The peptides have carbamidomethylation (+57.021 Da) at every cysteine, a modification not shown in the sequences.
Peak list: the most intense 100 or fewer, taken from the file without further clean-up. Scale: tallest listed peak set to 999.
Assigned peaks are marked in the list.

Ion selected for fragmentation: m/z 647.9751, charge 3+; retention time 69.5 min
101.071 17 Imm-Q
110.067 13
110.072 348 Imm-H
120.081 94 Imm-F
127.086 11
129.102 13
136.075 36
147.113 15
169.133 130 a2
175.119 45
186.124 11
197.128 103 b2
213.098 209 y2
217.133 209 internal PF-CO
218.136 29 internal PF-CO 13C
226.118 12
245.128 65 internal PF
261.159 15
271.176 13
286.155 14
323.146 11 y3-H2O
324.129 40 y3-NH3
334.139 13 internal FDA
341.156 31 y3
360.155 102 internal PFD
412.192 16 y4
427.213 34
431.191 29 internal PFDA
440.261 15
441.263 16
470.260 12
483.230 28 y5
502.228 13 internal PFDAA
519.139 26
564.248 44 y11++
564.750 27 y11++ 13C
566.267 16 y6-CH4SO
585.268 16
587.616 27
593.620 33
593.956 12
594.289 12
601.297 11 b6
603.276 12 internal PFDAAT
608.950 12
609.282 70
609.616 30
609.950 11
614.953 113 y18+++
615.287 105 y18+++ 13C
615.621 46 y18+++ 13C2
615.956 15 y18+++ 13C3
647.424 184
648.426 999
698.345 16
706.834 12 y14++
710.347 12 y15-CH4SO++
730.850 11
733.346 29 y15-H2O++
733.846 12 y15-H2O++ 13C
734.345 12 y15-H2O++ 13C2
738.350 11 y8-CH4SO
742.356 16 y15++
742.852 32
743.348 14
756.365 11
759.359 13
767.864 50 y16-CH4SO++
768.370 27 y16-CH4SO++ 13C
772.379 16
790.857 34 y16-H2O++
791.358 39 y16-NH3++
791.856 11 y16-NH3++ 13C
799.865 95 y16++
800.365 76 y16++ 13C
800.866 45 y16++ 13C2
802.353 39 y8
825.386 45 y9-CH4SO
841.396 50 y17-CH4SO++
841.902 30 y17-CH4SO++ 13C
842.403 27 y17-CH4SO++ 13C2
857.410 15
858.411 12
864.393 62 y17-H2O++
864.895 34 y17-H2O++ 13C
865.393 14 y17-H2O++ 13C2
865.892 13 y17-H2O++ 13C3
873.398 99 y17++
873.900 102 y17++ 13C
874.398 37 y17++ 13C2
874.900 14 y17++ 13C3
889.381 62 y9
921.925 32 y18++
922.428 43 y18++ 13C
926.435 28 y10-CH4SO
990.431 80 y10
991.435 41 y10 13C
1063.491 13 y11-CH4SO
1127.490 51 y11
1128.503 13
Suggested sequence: VPFDAATLHTSTAM(+15.99)AAQHG
Estimated probability: 99%
Modified residues: oxidation on M14 | Elemental formula: C83H128N24O28S | Mass error: -0.8 ppm | Protein match: Gelsolin (GSN, P06396) | Observed mass: 1940.903 Da | Residues whose order the peaks leave open: T7-L8, T12-M14, H18-G19

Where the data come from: The origin of the sample is Homo sapiens. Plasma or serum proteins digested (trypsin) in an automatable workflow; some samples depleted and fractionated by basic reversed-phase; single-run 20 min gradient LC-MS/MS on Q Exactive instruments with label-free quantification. Experimental condition: extract: depleted plasma, basic reversed-phase peptide fraction; fraction: 1. Fragmentation | HCD.